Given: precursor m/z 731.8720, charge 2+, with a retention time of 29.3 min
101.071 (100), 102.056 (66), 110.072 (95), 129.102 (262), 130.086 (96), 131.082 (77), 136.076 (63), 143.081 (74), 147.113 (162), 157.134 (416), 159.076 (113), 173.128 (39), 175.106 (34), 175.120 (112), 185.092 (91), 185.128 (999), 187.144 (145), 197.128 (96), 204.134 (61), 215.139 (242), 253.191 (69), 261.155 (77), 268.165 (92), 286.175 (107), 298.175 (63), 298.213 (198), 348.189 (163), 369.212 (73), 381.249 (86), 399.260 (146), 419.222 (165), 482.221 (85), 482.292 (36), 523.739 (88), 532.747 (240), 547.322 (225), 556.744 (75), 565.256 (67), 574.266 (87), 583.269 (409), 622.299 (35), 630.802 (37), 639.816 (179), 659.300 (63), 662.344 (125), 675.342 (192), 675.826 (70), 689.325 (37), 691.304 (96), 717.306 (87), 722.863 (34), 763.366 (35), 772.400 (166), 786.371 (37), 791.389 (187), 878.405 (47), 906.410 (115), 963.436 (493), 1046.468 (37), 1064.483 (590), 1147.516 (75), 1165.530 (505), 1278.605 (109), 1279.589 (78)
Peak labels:
immonium E	102.056
y1-H2O	129.102
y1-NH3	130.086
TG-CO internal	131.082
y1	147.113
a2	157.134
TG internal	159.076
b2	185.128
LT-CO internal	187.144
LT-H2O internal	197.128
y2	204.134
LT internal	215.139
y3	261.155
ALT-H2O internal	268.165
ALT internal	286.175
b3	298.213
y4	348.189
b4-H2O	381.249
b4	399.260
y5	419.222
y10^2	482.221
b5-H2O	482.292
y11-H2O^2	523.739
y11^2	532.747
y6	547.322
y12-H2O^2	574.266
y12^2	583.269
y13-H2O^2	630.802
y13^2	639.816
y7	662.344
parent-H2O^2	722.863
y8	791.389
y9	906.410
y10	963.436
y11-H2O	1046.468
y11	1064.483
y12-H2O	1147.516
y12	1165.530
y13	1278.605
Sequence: LALTTGDEDKASGGK, probability 99%
Formula: C60H103N17O25; Calculated mass: 1461.7311 Da; Error: -1.1 ppm; Intensity explained: 80%; Species: Drosophila melanogaster; Precursor neutral mass: 1461.729 Da

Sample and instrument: Taxonomy: Drosophila melanogaster. Enzyme: trypsin. Note that the data were acquired on Q Exactive with HCD fragmentation.